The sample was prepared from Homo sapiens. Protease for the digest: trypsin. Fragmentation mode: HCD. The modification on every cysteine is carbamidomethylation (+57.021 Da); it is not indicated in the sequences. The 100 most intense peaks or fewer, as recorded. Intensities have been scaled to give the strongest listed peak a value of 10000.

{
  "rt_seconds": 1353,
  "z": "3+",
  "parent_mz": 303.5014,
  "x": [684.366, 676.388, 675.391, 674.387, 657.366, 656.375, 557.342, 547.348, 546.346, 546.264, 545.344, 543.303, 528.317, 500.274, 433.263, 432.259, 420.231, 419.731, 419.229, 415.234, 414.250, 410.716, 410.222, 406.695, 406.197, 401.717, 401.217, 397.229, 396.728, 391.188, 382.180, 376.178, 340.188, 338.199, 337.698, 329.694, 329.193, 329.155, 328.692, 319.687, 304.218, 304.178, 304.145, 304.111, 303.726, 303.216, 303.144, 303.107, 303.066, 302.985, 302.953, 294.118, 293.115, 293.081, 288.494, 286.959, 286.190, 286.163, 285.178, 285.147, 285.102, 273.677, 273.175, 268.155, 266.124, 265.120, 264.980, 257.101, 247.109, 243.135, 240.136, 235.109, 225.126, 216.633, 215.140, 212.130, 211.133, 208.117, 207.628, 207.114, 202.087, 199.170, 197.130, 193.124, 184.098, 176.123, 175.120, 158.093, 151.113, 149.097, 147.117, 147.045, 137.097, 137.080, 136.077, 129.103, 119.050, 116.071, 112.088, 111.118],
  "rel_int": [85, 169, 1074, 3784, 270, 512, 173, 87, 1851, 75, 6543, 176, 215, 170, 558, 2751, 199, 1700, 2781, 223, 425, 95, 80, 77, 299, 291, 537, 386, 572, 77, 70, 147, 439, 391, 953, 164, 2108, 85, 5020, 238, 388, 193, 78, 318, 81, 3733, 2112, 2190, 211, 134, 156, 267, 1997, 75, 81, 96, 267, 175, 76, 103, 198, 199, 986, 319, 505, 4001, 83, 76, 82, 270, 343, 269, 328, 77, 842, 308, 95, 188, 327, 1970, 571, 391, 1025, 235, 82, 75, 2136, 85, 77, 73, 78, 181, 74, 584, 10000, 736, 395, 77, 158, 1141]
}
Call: AYELEKR
Confidence in the match: favoured
Alternatives: AYEIEKR - outside chance
Marked peaks (best match):
136.077	imm. Y
545.344	y4
328.692	y5-H2O++
265.120	int YE-CO
674.387	y5
419.229	y6++
432.259	y3
175.120	y1
329.193	y5-H2O++ isotope
293.115	int YE
207.114	a2
546.346	y4 isotope
419.731	y6++ isotope
675.391	y5 isotope
273.175	y4++
337.698	y5++
215.140	int EL-CO
137.080	imm. Y isotope
433.263	y3 isotope
656.375	y5-H2O
266.124	int YE-CO isotope
414.250	y3-H2O
338.199	y5++ isotope
225.126	int EL-H2O
207.628	y3-H2O++
406.197	int YEL
243.135	int EL
657.366	y5-NH3
235.109	b2
286.190	y2-NH3
294.118	int YE isotope
415.234	y3-NH3
528.317	y4-NH3
273.677	y4++ isotope
420.231	y6++ 2nd isotope
208.117	a2 isotope
500.274	int ELEK
676.388	y5 2nd isotope
329.694	y5-H2O++ 2nd isotope
112.088	imm. R-NH3
410.716	y6-NH3++
547.348	y4 2nd isotope
158.093	y1-NH3
410.222	y6-H2O++
216.633	y3++
176.123	y1 isotope